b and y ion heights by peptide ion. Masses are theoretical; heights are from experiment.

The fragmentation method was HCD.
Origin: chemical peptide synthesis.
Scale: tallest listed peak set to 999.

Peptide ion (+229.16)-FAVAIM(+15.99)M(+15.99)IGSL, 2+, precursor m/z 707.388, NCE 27
(132.102, 46) <y1>
(219.134, 163) <y2>
(276.155, 70) <y3>
(389.239, 139) <y4>
(448.276, 93) <b2>
(536.275, 93) <y5>
(547.344, 349) <b3>
(618.381, 604) <b4>
(683.310, 93) <y6>
(731.465, 999) <b5>
(878.501, 790) <b6>
(1025.536, 558) <b7>
(1138.620, 163) <b8>
(1195.642, 46) <b9>

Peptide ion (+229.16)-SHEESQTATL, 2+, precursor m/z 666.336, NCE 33
(233.150, 588) <y2>
(400.193, 264) <b5^2>
(405.234, 88) <y4>
(454.261, 206) <b2>
(464.222, 852) <b6^2>
(514.746, 999) <b7^2>
(550.265, 411) <b8^2>
(583.304, 294) <b3>
(600.788, 323) <b9^2>
(712.346, 441) <b4>
(799.378, 294) <b5>
(927.437, 323) <b6>
(1028.485, 147) <b7>
(1099.522, 147) <b8>

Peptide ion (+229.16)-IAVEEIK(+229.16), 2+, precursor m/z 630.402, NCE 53
(343.254, 999) <b1>
(376.276, 340) <y1>
(414.291, 819) <b2>
(489.360, 110) <y2>
(513.360, 220) <b3>
(618.402, 30) <y3>
(642.402, 170) <b4>
(747.445, 20) <y4>
(771.445, 30) <b5>

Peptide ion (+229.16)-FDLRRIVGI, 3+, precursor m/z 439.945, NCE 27
(189.123, 10) <y2>
(357.243, 90) <y6^2>
(413.785, 999) <y7^2>
(492.266, 360) <b2>

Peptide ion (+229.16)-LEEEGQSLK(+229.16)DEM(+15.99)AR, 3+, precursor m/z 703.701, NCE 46
(175.119, 999) <y1>
(246.156, 403) <y2>
(343.254, 605) <b1>
(472.297, 766) <b2>
(522.234, 30) <y4>
(601.339, 747) <b3>
(730.382, 484) <b4>
(736.922, 61) <b9^2>
(787.404, 414) <b5>
(794.435, 222) <b10^2>
(858.956, 30) <b11^2>
(915.462, 313) <b6>
(1002.494, 232) <b7>
(1115.578, 111) <b8>

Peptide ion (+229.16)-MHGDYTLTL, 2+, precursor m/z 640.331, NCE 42
(132.102, 50) <y1>
(233.150, 130) <y2>
(335.663, 999) <b4^2>
(361.211, 190) <b1>
(417.194, 110) <b5^2>
(467.718, 30) <b6^2>
(498.270, 160) <b2>
(555.291, 70) <b3>
(670.318, 529) <b4>
(833.381, 90) <b5>
(934.429, 40) <b6>

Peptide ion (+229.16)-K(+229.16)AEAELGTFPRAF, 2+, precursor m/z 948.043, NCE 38
(166.086, 80) <y1>
(393.224, 60) <y3>
(490.277, 729) <y4>
(550.839, 360) <b6^2>
(579.350, 719) <b7^2>
(587.428, 999) <b1>
(629.874, 809) <b8^2>
(637.346, 300) <y5>
(658.465, 270) <b2>
(703.408, 240) <b9^2>
(738.393, 90) <y6>
(787.508, 529) <b3>
(795.415, 250) <y7>
(829.985, 320) <b11^2>
(858.545, 240) <b4>
(865.504, 90) <b12^2>
(908.499, 679) <y8>
(987.588, 569) <b5>
(1037.542, 80) <y9>
(1100.672, 220) <b6>
(1108.579, 480) <y10>
(1157.693, 260) <b7>
(1237.621, 130) <y11>
(1258.741, 250) <b8>
(1308.658, 370) <y12>
(1405.809, 150) <b9>

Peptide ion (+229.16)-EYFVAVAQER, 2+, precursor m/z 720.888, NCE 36
(175.119, 919) <y1>
(304.162, 100) <y2>
(359.213, 829) <b1>
(432.220, 70) <y3>
(503.257, 220) <y4>
(522.276, 410) <b2>
(602.326, 130) <y5>
(669.345, 709) <b3>
(673.363, 270) <y6>
(768.413, 609) <b4>
(772.431, 240) <y7>
(839.450, 999) <b5>
(919.500, 320) <y8>
(938.518, 360) <b6>
(1009.556, 200) <b7>
(1082.563, 450) <y9>

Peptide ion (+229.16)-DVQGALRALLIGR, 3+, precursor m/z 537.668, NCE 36
(175.119, 270) <y1>
(232.140, 80) <y2>
(345.197, 110) <b1>
(399.769, 30) <y7^2>
(444.266, 90) <b2>
(456.311, 20) <y8^2>
(458.309, 160) <y4>
(485.288, 170) <b7^2>
(491.830, 10) <y9^2>
(520.340, 40) <y10^2>
(520.806, 80) <b8^2>
(571.393, 170) <y5>
(572.324, 80) <b3>
(577.348, 260) <b9^2>
(584.370, 70) <y11^2>
(629.346, 240) <b4>
(633.890, 999) <b10^2>
(642.430, 350) <y6>
(690.432, 240) <b11^2>
(700.383, 310) <b5>
(718.943, 240) <b12^2>
(813.467, 70) <b6>
(1266.773, 10) <b10>

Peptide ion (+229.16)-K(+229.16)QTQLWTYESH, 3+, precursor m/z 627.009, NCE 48
(156.077, 999) <y1>
(243.109, 200) <y2>
(294.218, 50) <b1^2>
(358.247, 90) <b2^2>
(372.151, 10) <y3>
(408.771, 190) <b3^2>
(472.800, 470) <b4^2>
(529.342, 120) <b5^2>
(587.428, 50) <b1>
(622.382, 10) <b6^2>
(715.487, 30) <b2>
(816.534, 30) <b3>
(944.593, 50) <b4>
(1057.677, 20) <b5>